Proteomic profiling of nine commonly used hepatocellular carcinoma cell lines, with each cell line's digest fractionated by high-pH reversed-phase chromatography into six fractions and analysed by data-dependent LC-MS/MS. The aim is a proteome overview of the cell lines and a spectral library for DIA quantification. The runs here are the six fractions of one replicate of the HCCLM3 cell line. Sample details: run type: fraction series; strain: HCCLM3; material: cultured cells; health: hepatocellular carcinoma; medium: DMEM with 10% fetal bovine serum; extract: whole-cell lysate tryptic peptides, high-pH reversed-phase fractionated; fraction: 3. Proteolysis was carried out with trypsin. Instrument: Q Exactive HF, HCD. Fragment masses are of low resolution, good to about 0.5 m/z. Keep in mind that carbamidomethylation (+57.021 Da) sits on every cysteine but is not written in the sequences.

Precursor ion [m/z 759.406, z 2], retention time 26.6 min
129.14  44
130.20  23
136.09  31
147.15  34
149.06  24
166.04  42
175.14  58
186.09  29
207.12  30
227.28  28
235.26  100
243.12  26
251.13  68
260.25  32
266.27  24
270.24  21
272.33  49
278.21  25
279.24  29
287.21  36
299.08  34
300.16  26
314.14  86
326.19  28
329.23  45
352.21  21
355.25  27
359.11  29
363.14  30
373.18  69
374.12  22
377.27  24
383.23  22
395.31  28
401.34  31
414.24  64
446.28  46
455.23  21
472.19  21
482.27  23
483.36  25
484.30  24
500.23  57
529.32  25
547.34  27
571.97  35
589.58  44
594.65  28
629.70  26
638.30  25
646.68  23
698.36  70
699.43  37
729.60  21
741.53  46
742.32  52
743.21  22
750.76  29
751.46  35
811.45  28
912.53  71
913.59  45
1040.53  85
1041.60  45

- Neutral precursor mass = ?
  1516.797 Da = 2 × (m/z − 1.00728).

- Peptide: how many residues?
  Residue count: 13.

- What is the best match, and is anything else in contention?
  KDPHQTLPLDTPR
ID confidence: near certain, 99%

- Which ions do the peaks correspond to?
  y9 at 1040.53, y8 at 912.53, y6 at 698.36, y3 at 373.18, y1 at 175.14, y8+i at 913.59, y9+i at 1041.60, y10²⁺ at 589.58, y6+i at 699.43, y7 at 811.45, y3-H2O at 355.25, y11²⁺ at 638.30, y3+i at 374.12